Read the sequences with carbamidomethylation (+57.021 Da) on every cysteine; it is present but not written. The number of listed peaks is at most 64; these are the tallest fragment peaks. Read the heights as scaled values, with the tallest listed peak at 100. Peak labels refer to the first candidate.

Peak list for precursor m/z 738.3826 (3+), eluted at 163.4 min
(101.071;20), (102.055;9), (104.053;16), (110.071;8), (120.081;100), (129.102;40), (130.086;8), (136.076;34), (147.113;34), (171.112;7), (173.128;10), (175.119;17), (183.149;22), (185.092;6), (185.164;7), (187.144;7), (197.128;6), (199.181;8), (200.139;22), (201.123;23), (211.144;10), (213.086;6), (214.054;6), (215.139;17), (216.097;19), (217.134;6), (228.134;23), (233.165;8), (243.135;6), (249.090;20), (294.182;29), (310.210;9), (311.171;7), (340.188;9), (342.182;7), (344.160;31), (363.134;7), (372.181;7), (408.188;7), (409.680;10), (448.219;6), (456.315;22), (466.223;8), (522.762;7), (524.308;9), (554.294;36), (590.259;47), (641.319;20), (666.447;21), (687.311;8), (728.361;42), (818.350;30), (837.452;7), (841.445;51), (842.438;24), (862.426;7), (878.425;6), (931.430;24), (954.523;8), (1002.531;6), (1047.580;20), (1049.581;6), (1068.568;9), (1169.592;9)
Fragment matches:
ion	m/z
immonium F	120.081
y7	841.445
b5	590.259
y6	728.361
y1-H2O	129.102
y4	554.294
y1	147.113
immonium Y	136.076
b7	818.350
y2	294.182
b8	931.430
internal-NL	228.134
internal-LS	201.123
internal-NL-CO	200.139
y5	641.319
b2	249.090
internal-TN	216.097
internal-LT	215.139
immonium M	104.053
internal-LS-CO	173.128
y9	1068.568
y1-NH3	130.086
b6	687.311
y8	954.523
internal-LT-CO	187.144
internal-PYF	408.188
internal-PMI	342.182
b3	363.134
internal-LT-H2O	197.128
b2-CH4SO	185.092
Possible identities:
1. TM(ox)NLNPMILTNILSSPYFK (99%)
Elemental formula: C100H161N23O29S2; Intensity explained: 66%; Source protein: Pre-mRNA-splicing factor 38B (PRPF38B, Q5VTL8)

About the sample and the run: Origin (species): Homo sapiens. Sample conditions: strain: primary erythroid progenitor (CFU-E) cells; material: whole cell lysate; clinical group: healthy donor; treatment: unstimulated, growth factor deprived; method: label-free LC-MS/MS, Q Exactive. The protease used was trypsin. The method of fragmentation was HCD.